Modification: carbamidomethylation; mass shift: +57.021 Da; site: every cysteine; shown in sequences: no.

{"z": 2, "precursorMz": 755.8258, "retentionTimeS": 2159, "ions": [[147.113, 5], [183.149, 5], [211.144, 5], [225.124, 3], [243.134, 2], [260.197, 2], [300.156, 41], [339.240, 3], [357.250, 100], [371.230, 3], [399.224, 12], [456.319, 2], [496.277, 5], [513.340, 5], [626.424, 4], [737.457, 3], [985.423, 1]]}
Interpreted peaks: 147.113 [y1 +K]; 985.423 [y8]
Likeliest peptide: SFYQFSCNICGK
P(correct): 0.60
Not ruled out: none
Precursor neutral mass: 1509.637 Da

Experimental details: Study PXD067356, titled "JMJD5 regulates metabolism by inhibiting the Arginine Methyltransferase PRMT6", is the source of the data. Species in the dataset: Homo sapiens and Mus musculus. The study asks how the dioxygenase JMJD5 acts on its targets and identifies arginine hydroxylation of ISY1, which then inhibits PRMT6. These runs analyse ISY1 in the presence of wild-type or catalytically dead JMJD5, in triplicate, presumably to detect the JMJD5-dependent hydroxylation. Cleaved with trypsin. Peptides were fragmented with HCD and the spectra were recorded on Orbitrap Fusion Lumos.